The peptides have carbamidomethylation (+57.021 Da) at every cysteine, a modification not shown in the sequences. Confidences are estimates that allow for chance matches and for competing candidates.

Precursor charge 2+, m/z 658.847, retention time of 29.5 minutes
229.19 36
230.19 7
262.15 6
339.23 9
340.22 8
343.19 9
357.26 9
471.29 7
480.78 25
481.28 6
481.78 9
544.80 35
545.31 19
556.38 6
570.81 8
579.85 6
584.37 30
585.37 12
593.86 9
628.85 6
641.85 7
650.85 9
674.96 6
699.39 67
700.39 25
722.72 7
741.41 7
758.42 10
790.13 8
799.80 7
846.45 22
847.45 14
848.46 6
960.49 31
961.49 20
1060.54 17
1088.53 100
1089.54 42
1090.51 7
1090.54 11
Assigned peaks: 229.19 y2, 339.23 b3-H2O or y3-H2O, 357.26 y3 or b3, 480.78 b9 2+, 544.80 b10 2+, 556.38 a6, 584.37 b6, 585.37 b6 isotope, 699.39 b7, 700.39 b7 isotope, 846.45 y7 or b8, 960.49 y9, 961.49 y9 isotope, 1060.54 a10, 1088.53 b10, 1089.54 b10 isotope
Putative peptide: RLSGGIDFNQPL, high
Modified residues: none | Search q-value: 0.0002 | Protein: PDZ and LIM domain protein 3 (PDLIM3, Q53GG5) | Residues: 16-27 | Species: Homo sapiens | Residues the ladder does not order: R1-S3, G4-I6, F8-N9, P11-L12

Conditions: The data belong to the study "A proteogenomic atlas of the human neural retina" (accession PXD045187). Sample source (organism): Homo sapiens. The sample: material: neural retina; clinical group: healthy (no visual impairment). Digestion enzyme: chymotrypsin. The instrument used was timsTOF Pro 2. The fragment scans are low resolution (about ±0.5 m/z).